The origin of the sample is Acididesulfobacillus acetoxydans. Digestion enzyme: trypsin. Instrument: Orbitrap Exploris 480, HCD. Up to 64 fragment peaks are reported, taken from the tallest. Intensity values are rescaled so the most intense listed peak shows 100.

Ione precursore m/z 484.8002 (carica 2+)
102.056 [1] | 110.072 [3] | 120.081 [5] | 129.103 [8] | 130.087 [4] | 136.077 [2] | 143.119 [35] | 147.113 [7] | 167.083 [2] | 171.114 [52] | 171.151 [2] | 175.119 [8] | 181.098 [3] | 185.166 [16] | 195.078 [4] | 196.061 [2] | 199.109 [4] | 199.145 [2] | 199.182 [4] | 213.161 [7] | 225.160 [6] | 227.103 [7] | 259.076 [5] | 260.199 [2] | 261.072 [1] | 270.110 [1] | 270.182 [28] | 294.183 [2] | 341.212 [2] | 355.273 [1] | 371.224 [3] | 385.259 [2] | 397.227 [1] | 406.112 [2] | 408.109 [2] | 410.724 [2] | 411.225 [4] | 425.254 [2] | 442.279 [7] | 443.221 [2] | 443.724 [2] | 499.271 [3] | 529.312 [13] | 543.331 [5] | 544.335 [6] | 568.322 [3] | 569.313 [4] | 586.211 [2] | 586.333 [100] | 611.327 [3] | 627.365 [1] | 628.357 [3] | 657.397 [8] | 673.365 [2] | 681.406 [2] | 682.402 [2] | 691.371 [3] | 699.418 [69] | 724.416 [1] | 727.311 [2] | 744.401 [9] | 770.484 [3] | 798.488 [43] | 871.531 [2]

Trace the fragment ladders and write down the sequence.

The neutral mass is 967.586 Da for the 2+ precursor at m/z 484.8002.

y ladder from the C-terminus, baseline water + proton = 19.018:
y1 175.119: +156.101 = R
y3 385.259: +210.140 = a gap that may be L/I + P (this step gives no order)
y4 442.279: +57.020 = G
y5 529.312: +87.033 = S
y6 586.333: +57.021 = G
y7 699.418: +113.085 = L/I
y8 798.488: +99.070 = V
What remains between the final y ion and the whole peptide (MH+)? 170.11 = a gap that may be A + V, or G + L/I (this step gives no order)

Starting from a proton (1.007), the b series reads from the N-terminus:
b2 171.114: +170.107 = a gap that may be A + V, or G + L/I (this step gives no order)
b3 270.182: +99.068 = V

So far the sequence reads [170.107]VLGSG[210.140]R, with masses in place of the unread parts. Read L as L or I.

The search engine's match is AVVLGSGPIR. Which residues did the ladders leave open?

170.107: AV, 170.106 by calculation
210.140: PI, 210.137 by calculation
Total: 967.581 Da calculated, 967.586 Da from the precursor.

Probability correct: 99%
Ions assigned: 586.333 -> y(6)+; 699.418 -> y(7)+; 171.114 -> b(2)+; 798.488 -> y(8)+; 143.119 -> a(2)+; 270.182 -> b(3)+; 185.166 -> int. VL-CO; 529.312 -> y(5)+; 175.119 -> y(1)+; 213.161 -> int. VL; 442.279 -> y(4)+; 569.313 -> y(6)-NH3+; 568.322 -> y(6)-H2O+; 425.254 -> y(4)-NH3+; 199.145 -> int. VV; 171.151 -> int. VV-CO; 385.259 -> y(3)+